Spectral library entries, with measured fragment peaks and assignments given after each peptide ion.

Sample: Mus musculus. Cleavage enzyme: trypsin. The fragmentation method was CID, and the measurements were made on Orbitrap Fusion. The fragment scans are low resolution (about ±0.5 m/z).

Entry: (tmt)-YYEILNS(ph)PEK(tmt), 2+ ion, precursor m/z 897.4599
376.43 4 y1
601.30 1
602.41 16 y3
603.05 1
671.51 1 y4-H3PO4
685.48 3 b3
785.28 1
785.90 1
798.34 3 b4
839.59 6
848.56 100 p-H3PO4++
849.58 7
857.58 4
873.20 2
874.74 1
888.44 3 p-H2O++
889.15 2
911.44 2
996.49 1
1094.55 16 b7-H3PO4
1095.54 3 b7-H3PO4 iso1
1096.41 2
ID confidence: 0.99